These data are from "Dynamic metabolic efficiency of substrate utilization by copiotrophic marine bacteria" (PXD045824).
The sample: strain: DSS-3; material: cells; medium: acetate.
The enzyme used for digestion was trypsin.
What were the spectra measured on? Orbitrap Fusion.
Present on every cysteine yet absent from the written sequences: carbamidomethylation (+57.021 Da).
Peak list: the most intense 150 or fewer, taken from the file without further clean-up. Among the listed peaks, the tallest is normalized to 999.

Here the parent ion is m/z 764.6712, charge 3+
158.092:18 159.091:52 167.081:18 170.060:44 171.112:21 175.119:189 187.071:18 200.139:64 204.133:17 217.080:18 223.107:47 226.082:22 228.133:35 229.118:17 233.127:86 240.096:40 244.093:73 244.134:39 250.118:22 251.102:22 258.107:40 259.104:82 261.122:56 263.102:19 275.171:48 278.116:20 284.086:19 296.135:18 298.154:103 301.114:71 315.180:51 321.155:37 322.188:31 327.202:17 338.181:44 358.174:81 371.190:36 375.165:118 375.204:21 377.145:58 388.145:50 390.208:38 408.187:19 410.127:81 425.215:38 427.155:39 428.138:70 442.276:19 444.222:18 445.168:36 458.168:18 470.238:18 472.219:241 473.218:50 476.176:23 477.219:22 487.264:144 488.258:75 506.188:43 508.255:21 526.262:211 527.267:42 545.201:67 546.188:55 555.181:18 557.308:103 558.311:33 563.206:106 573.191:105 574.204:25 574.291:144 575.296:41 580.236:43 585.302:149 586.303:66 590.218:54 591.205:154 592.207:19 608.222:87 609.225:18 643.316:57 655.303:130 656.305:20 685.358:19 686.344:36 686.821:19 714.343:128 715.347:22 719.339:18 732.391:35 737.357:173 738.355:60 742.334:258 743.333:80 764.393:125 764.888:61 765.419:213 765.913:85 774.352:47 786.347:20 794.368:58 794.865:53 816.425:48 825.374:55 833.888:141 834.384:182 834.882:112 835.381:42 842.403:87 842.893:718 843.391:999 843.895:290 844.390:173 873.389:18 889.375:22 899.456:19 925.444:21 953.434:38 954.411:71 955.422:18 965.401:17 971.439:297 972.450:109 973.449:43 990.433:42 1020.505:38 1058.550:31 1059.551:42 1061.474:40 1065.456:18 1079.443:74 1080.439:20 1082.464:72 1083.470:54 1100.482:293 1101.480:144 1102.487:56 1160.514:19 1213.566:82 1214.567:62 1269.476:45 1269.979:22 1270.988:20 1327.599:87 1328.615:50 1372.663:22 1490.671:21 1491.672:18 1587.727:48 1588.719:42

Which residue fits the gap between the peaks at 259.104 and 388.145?
Gap: 129.041 | Match: glutamate (E) | Residue mass: 129.043

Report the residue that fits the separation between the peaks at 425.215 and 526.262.
For a gap of 101.047, the match is threonine (T), with residue mass 101.048.

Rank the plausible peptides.
SGNEGYPPYNIEQTSETSYR
Chance of being right: 0.99
Other possibilities: none

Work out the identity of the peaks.
843.391 y7+, 842.893 y14++, 971.439 y8+, 1100.482 y9+, 742.334 y6+, 472.219 internal PPYN, 526.262 y4+, 175.119 y1+, 834.384 y14-NH3++, 844.390 y7+ isotope, 591.205 b6-NH3+, 585.302 internal PPYNI, 1101.480 y9+ isotope, 833.888 y14-H2O++, 655.303 y5+, 714.343 internal PPYNIE, 375.165 internal PYN, 834.882 y14-NH3++ isotope, 972.450 y8+ isotope, 1327.599 y11+, 233.127 internal YP-CO, 259.104 b3+, 1213.566 y10+, 358.174 internal YPP, 743.333 y6+ isotope, 1079.443 b10+, 244.093 internal NE, 1082.464 y9-H2O+, 954.411 y8-NH3+, 301.114 internal GNE, 428.138 b5-NH3+, 586.303 internal PPYNI isotope, 200.139 internal NI-CO, 1214.567 y10+ isotope, 794.368 y13++, 261.122 internal YP, 1102.487 y9+ 2nd isotope, 825.374 y7-H2O+, 590.218 b6-H2O+, 1083.470 y9-H2O+ isotope, 794.865 y13++ isotope, 388.145 b4+, 473.218 internal PPYN isotope, 1587.727 y13+, 223.107 internal SY-CO, 338.181 y2+, 973.449 y8+ 2nd isotope, 835.381 y14-NH3++ 2nd isotope, 527.267 y4+ isotope, 1588.719 y13+ isotope, 240.096 internal EQ-H2O, 258.107 internal EQ, 427.155 b5-H2O+, 425.215 y3+, 953.434 y8-H2O+, 321.155 y2-NH3+, 371.190 internal IEQ, 445.168 b5+, 228.133 internal NI, 251.102 internal SY, 715.347 internal PPYNIE isotope, 226.082 internal NE-H2O, 477.219 y8-H2O++, 1490.671 y12+, 508.255 y4-H2O+, 656.305 y5+ isotope, 1080.439 b10+ isotope, 592.207 b6-NH3+ isotope, 408.187 y3-NH3+, 158.092 y1-NH3+, 1491.672 y12+ isotope, 217.080 internal SE, 955.422 y8-NH3+ isotope, 187.071 internal EG, 965.401 b9+

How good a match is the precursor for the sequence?
With a calculated m/z of 764.6732, the error comes to -2.6 ppm.

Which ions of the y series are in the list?
y1, y2, y3, y4, y5, y6, y7, y8, y9, y10, y11, y12, y13 and y14.